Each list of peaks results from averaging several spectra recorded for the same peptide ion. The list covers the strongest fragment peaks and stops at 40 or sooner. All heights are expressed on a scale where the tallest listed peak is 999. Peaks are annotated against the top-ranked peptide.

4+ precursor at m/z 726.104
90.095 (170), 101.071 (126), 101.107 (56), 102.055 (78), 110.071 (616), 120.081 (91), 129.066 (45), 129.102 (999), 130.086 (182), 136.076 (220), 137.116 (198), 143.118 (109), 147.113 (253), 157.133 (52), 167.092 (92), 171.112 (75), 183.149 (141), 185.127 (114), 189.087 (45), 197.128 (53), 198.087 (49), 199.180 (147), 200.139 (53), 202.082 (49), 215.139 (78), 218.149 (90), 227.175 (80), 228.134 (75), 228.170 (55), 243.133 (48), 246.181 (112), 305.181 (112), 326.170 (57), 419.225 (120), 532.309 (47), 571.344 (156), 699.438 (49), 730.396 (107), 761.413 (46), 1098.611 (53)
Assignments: 147.113: y1 | 218.149: y2 | 305.181: y3 | 419.225: y4 | 532.309: y5 | 761.413: y8 | 730.396: y14++ | 228.170: b2 | 129.102: y1-H2O | 130.086: y1-NH3 | 200.139: y2-H2O | 101.107: a1 | 101.071: immonium Q | 102.055: immonium E | 110.071: immonium H
Call: KVSESGSHTDNNADSRVDQLSAALNSAK
Reliability: fairly confident, 90%
Competing matches: none in contention
Modifications: none; Theoretical neutral mass: 2900.3860 Da; Matched intensity: 55%; Bond coverage: 8 of 27; Organism: Escherichia coli

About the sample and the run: Taxonomy: Escherichia coli. Fragmentation used: HCD.